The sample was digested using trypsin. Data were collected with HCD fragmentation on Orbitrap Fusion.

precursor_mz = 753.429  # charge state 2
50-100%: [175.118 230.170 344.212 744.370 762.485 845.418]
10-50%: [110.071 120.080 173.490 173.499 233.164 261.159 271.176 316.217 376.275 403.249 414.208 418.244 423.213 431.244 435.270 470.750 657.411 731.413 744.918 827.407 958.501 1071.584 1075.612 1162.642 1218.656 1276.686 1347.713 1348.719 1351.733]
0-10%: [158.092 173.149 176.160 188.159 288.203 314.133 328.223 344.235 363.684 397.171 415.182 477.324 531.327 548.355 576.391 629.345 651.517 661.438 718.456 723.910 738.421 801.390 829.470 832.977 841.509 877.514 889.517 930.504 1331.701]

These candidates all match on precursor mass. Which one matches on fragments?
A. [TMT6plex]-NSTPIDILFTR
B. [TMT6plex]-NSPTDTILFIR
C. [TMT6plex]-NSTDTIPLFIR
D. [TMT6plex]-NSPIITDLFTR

B
The b and y ions that match come to 7 for A, 17 for B, 11 for C and 5 for D.

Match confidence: 0.99
Peak labels:
120.080 imm F
158.092 y(1)-NH3
175.118 y(1)
230.170 tag ion
233.164 internal-LF-CO
261.159 internal-LF
271.176 y(2)-NH3
288.203 y(2)
314.133 internal-PTD
316.217 a(1)
328.223 internal-TIL
344.212 b(1)
403.249 a(2)
415.182 internal-PTDT
418.244 y(3)-NH3
431.244 b(2)
435.270 y(3)
531.327 y(4)-NH3
548.355 y(4)
629.345 b(4)
661.438 y(5)
744.370 b(5)
744.918 precursor-NH3++
762.485 y(6)
827.407 b(6)-H2O
845.418 b(6)
877.514 y(7)
930.504 a(7)
958.501 b(7)
1071.584 b(8)
1075.612 y(9)
1162.642 y(10)
1218.656 b(9)